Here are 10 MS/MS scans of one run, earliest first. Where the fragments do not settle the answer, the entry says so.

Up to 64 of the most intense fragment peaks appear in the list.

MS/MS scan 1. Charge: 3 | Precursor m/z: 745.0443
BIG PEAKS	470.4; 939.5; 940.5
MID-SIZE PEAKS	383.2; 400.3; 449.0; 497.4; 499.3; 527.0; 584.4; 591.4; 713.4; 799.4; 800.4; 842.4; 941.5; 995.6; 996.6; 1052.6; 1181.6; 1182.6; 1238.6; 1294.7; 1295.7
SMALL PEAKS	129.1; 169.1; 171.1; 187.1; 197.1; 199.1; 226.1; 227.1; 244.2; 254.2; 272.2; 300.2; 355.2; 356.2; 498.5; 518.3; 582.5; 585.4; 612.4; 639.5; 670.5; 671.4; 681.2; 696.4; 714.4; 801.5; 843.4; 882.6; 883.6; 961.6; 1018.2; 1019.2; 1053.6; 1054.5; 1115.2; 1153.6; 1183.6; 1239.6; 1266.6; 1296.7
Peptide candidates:
#1 RSVGVGNEPVGELPEESPQPR [99%]
Calculated monoisotopic mass: 2232.1135 Da
Explained intensity: 74%
Backbone bonds with an ion: 12 of 20
Fragment assignments: 272.2 = y_2, 497.4 = y_4, 584.4 = y_5, 713.4 = y_6, 842.4 = y_7, 939.5 = y_8, 470.4 = y_8²⁺, 1238.6 = y_11, 244.2 = b_2, 499.3 = b_5, 670.5 = b_7, 799.4 = b_8, 449.0 = b_9²⁺, 1294.7 = b_13, 254.2 = y_2-H2O, 226.1 = b_2-H2O, 227.1 = b_2-NH3, 129.1 = a_1, 383.2 = b_4-NH3 or y_3-NH3, 527.0 = b_11²⁺ or y_9²⁺, 591.4 = y_10²⁺ or b_12²⁺, 995.6 = y_19²⁺ or b_10, 1052.6 = y_9 or b_11, 1181.6 = y_10 or b_12, 585.4 = y_5 iso1, 671.4 = b_7 iso1, 714.4 = y_6 iso1, 800.4 = b_8 iso1, 843.4 = y_7 iso1, 940.5 = y_8 iso1, 1239.6 = y_11 iso1, 1295.7 = b_13 iso1

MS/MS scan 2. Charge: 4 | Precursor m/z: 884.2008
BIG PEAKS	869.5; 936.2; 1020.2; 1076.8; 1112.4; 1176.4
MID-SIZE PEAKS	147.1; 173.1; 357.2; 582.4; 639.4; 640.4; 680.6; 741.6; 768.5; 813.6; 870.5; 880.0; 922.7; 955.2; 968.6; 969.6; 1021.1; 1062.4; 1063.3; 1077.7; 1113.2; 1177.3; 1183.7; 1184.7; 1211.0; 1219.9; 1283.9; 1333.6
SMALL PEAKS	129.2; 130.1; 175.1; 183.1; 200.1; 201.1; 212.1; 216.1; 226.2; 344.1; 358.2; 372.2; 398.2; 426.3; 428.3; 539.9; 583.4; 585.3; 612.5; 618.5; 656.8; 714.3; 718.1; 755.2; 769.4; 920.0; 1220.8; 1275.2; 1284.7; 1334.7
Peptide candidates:
#1 SLDGAAAESTDRSPRPTSAPAIAQSQVTEGPGAPIK [90%]
Calculated monoisotopic mass: 3532.7758 Da
Explained intensity: 72%
Backbone bonds with an ion: 14 of 35
Fragment assignments: 147.1 = y_1, 357.2 = y_3, 428.3 = y_4, 582.4 = y_6, 639.4 = y_7, 768.5 = y_8, 869.5 = y_9, 968.6 = y_10, 1183.7 = y_12, 936.2 = b_19²⁺, 1020.2 = b_21²⁺, 680.6 = b_21³⁺, 1076.8 = b_22²⁺, 1112.4 = b_23²⁺, 1176.4 = b_24²⁺, 1219.9 = b_25²⁺, 813.6 = b_25³⁺, 1283.9 = b_26²⁺, 1333.6 = b_27²⁺, 129.2 = y_1-H2O, 183.1 = b_2-H2O, 173.1 = a_2, 880.0 = prec-H2O⁴⁺, 358.2 = y_3 iso1, 583.4 = y_6 iso1, 640.4 = y_7 iso1, 769.4 = y_8 iso1, 870.5 = y_9 iso1, 969.6 = y_10 iso1, 1184.7 = y_12 iso1

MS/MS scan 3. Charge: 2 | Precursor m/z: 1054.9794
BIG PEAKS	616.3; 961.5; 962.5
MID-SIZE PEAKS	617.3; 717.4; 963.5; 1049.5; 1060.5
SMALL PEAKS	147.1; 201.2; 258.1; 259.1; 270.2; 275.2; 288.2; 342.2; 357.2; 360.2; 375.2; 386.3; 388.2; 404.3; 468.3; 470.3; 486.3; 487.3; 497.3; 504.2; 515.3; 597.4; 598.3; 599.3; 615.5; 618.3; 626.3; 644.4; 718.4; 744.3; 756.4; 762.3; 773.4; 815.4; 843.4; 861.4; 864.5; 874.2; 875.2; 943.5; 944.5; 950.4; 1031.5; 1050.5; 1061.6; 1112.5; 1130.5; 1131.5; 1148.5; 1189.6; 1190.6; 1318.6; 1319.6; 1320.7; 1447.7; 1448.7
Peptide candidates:
#1 SSISGTEEEEVPFTPDEQK [99%]
Calculated monoisotopic mass: 2107.9433 Da
Explained intensity: 77%
Backbone bonds with an ion: 11 of 18
Fragment assignments: 275.2 = y_2, 616.3 = y_5, 717.4 = y_6, 864.5 = y_7, 961.5 = y_8, 1060.5 = y_9, 1189.6 = y_10, 1318.6 = y_11, 1447.7 = y_12, 288.2 = b_3, 375.2 = b_4, 1049.5 = b_10, 1148.5 = b_11, 258.1 = y_2-NH3, 386.3 = y_3-H2O, 598.3 = y_5-H2O, 943.5 = y_8-H2O, 270.2 = b_3-H2O, 357.2 = b_4-H2O, 515.3 = b_6-H2O, 644.4 = b_7-H2O, 773.4 = b_8-H2O, 1031.5 = b_10-H2O, 1130.5 = b_11-H2O, 617.3 = y_5 iso1, 718.4 = y_6 iso1, 962.5 = y_8 iso1, 1050.5 = b_10 iso1, 1061.6 = y_9 iso1, 1131.5 = b_11-H2O iso1, 1190.6 = y_10 iso1, 1319.6 = y_11 iso1, 1448.7 = y_12 iso1

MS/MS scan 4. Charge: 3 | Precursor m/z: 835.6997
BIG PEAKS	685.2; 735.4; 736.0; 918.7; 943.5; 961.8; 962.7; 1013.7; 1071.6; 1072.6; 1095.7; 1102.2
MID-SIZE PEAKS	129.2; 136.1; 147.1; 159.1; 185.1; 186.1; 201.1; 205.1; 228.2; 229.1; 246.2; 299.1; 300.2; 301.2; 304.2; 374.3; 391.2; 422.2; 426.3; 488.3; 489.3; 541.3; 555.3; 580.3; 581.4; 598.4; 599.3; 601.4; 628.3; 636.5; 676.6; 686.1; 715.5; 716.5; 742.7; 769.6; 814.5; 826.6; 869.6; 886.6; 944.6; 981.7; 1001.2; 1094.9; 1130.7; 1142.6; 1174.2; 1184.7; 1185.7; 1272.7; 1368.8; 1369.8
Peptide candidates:
#1 SASAYCSPSLQAEMHM(ox)EQSLYR [50%]
#2 SASAYCSPSLQAEM(ox)HMEQSLYR [35%]
The site of the modification is ambiguous.
Fragment assignments under the best match: 826.6 = y_13²⁺, 580.3 = y_14³⁺, 918.7 = y_15²⁺, 961.8 = y_16²⁺, 1013.7 = y_17²⁺, 1094.9 = y_18²⁺, 1130.7 = y_19²⁺, 1174.2 = y_20²⁺, 159.1 = b_2, 246.2 = b_3, 228.2 = b_3-H2O, 299.1 = b_4-H2O, 136.1 = immonium Y

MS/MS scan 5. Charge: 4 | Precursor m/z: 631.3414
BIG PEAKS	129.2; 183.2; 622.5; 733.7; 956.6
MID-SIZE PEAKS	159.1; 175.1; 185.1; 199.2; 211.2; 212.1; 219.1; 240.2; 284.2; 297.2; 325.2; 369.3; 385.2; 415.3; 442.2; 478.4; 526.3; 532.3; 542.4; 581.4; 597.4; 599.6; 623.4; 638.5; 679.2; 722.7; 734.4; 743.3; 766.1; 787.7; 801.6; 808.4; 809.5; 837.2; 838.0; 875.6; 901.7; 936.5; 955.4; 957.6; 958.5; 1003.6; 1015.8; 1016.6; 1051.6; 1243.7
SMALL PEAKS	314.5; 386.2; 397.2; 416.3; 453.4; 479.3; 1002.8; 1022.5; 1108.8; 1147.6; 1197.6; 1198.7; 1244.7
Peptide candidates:
#1 GGPIPADLEAASSLPSSKEVAELRK [99%]
Calculated monoisotopic mass: 2521.3388 Da
Explained intensity: 41%
Backbone bonds with an ion: 10 of 24
Fragment assignments: 1243.7 = y_11, 622.5 = y_11²⁺, 679.2 = y_12²⁺, 722.7 = y_13²⁺, 766.1 = y_14²⁺, 801.6 = y_15²⁺, 837.2 = y_16²⁺, 901.7 = y_17²⁺, 1015.8 = y_19²⁺, 733.7 = y_21³⁺, 212.1 = b_3, 325.2 = b_4, 129.2 = y_1-H2O, 297.2 = a_4, 1244.7 = y_11 iso1

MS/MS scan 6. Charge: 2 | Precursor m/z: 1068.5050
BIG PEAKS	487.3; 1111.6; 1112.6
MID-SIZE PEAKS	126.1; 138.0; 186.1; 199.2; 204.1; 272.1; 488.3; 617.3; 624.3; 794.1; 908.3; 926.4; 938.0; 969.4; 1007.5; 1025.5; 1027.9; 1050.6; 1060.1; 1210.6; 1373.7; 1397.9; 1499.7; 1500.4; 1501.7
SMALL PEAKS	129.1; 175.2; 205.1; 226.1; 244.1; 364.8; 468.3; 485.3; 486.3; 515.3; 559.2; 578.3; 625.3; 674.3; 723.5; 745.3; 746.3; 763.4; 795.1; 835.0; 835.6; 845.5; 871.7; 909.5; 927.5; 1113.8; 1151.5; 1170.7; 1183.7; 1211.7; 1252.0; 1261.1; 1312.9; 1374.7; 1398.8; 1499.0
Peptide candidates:
#1 GGFGGAGMGAYVPSGFVHPQSR [99%]
Calculated monoisotopic mass: 2135.0007 Da
Explained intensity: 53%
Backbone bonds with an ion: 10 of 21
Fragment assignments: 175.2 = y_1, 487.3 = y_4, 624.3 = y_5, 723.5 = y_6, 927.5 = y_8, 1111.6 = y_10, 1210.6 = y_11, 1373.7 = y_12, 1501.7 = y_14, 845.5 = y_16²⁺, 763.4 = b_10, 926.4 = b_11, 1025.5 = b_12, 617.3 = b_8-H2O, 674.3 = b_9-H2O, 745.3 = b_10-H2O, 908.3 = b_11-H2O, 1007.5 = b_12-H2O, 938.0 = y_19²⁺ or b_20²⁺, 488.3 = y_4 iso1, 625.3 = y_5 iso1, 1112.6 = y_10 iso1, 1211.7 = y_11 iso1, 1374.7 = y_12 iso1

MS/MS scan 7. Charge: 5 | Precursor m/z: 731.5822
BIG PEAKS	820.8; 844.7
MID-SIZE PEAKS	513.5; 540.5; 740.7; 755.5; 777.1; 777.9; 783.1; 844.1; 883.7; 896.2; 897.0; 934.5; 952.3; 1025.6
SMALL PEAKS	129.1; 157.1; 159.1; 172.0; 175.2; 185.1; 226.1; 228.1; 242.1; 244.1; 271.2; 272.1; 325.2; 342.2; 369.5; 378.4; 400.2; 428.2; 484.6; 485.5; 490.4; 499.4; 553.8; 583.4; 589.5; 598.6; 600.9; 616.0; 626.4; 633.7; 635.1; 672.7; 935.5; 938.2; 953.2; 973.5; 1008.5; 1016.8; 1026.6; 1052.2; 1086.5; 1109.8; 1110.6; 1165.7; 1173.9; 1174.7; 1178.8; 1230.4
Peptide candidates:
#1 VGDKLLEVNGVALQDAEHHEAVEALRGAGAAVQMR [99%]
Calculated monoisotopic mass: 3652.8744 Da
Explained intensity: 44%
Backbone bonds with an ion: 15 of 34
Fragment assignments: 175.2 = y_1, 600.9 = y_12²⁺, 883.7 = y_17²⁺, 952.3 = y_18²⁺, 1052.2 = y_20²⁺, 1109.8 = y_21²⁺, 783.1 = y_22³⁺, 820.8 = y_23³⁺, 844.1 = y_24³⁺, 896.2 = y_26³⁺, 934.5 = y_27³⁺, 400.2 = b_4, 626.4 = b_6, 755.5 = b_7, 1025.6 = b_10, 1008.5 = b_10-NH3, 129.1 = a_2, 513.5 = b_10²⁺ or b_5, 1026.6 = b_10 iso1

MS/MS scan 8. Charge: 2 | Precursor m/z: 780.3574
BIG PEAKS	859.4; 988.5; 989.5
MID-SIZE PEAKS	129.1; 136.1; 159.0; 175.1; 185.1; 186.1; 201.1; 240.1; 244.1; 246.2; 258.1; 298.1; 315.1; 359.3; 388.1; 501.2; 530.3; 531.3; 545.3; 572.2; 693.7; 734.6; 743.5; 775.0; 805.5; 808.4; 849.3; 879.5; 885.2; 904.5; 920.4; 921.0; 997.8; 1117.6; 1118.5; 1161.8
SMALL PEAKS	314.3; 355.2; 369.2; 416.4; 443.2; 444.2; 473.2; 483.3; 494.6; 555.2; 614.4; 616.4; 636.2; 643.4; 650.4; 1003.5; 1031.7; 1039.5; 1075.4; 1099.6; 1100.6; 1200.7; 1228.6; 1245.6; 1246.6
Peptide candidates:
#1 ANEQEPCGWWLAR [99%]
Calculated monoisotopic mass: 1558.6987 Da
Explained intensity: 40%
Backbone bonds with an ion: 8 of 12
Fragment assignments: 175.1 = y_1, 246.2 = y_2, 359.3 = y_3, 545.3 = y_4, 988.5 = y_8, 1117.6 = y_9, 1245.6 = y_10, 186.1 = b_2, 315.1 = b_3, 443.2 = b_4, 572.2 = b_5, 1099.6 = y_9-H2O, 1100.6 = y_9-NH3, 1228.6 = y_10-NH3, 614.4 = y_10-H2O²⁺, 298.1 = b_3-NH3, 555.2 = b_5-NH3, 159.0 = immonium W, 989.5 = y_8 iso1, 1118.5 = y_9 iso1, 1246.6 = y_10 iso1

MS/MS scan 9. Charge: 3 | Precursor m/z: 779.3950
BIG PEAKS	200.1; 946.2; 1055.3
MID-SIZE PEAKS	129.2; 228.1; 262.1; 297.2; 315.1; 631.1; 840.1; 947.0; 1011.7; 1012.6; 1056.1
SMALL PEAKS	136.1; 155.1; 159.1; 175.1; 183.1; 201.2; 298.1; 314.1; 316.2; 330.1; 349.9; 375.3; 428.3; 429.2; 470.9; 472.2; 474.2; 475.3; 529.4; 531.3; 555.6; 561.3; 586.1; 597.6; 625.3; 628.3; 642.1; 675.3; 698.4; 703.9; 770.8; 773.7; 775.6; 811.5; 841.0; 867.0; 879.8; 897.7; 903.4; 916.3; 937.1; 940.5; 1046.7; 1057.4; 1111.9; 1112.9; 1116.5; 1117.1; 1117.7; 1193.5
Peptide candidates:
#1 NLSMPDLENRLIELHSPDSR [99%]
Calculated monoisotopic mass: 2335.1590 Da
Explained intensity: 63%
Backbone bonds with an ion: 12 of 19
Fragment assignments: 175.1 = y_1, 262.1 = y_2, 474.2 = y_4, 561.3 = y_5, 698.4 = y_6, 940.5 = y_8, 470.9 = y_8²⁺, 840.1 = y_14²⁺, 897.7 = y_15²⁺, 946.2 = y_16²⁺, 631.1 = y_16³⁺, 1011.7 = y_17²⁺, 1055.3 = y_18²⁺, 1111.9 = y_19²⁺, 228.1 = b_2, 315.1 = b_3, 297.2 = b_3-H2O, 200.1 = a_2

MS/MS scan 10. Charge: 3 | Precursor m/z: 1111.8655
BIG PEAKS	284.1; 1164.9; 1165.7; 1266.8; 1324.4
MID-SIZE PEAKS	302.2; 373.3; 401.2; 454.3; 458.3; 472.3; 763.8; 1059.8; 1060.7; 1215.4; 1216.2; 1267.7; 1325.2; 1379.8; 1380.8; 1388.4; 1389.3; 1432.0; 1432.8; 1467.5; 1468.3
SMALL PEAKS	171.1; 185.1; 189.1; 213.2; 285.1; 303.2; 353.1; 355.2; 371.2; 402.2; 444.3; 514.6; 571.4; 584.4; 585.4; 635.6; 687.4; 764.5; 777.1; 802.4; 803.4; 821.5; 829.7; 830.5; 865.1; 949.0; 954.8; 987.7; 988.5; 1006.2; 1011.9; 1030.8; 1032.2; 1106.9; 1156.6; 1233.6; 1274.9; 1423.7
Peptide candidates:
#1 TSLVASQDCTPLGSNMSDQEQLLNVENQRR [99%]
Calculated monoisotopic mass: 3332.5725 Da
Explained intensity: 62%
Backbone bonds with an ion: 17 of 29
Fragment assignments: 458.3 = y_7²⁺, 571.4 = y_9²⁺, 635.6 = y_10²⁺, 763.8 = y_12²⁺, 821.5 = y_13²⁺, 865.1 = y_14²⁺, 987.7 = y_16²⁺, 1059.8 = y_18²⁺, 1164.9 = y_20²⁺, 1215.4 = y_21²⁺, 1266.8 = y_22²⁺, 1324.4 = y_23²⁺, 1388.4 = y_24²⁺, 1432.0 = y_25²⁺, 1467.5 = y_26²⁺, 189.1 = b_2, 302.2 = b_3, 401.2 = b_4, 472.3 = b_5, 687.4 = b_7, 802.4 = b_8, 171.1 = b_2-H2O, 284.1 = b_3-H2O, 454.3 = b_5-H2O, 373.3 = a_4, 402.2 = b_4 iso1

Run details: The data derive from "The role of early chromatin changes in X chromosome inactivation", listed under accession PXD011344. The biological source of the sample is Mus musculus. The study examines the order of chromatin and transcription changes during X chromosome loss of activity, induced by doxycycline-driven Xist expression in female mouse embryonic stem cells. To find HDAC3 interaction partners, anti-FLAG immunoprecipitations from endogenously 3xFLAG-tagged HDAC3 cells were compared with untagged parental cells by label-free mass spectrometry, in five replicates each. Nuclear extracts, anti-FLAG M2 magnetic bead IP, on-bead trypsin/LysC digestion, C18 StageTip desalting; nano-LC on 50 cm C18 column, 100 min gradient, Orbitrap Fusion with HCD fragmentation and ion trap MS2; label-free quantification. Sample conditions: strain: TX1072 female embryonic stem cell line or derived clone; material: embryonic stem cell nuclear extract; extract: anti-FLAG immunoprecipitation, on-bead digest. For digestion, trypsin was used. Mass spectrometer Orbitrap Fusion, fragmentation HCD. MS2 resolution: low (0.5 m/z tolerance).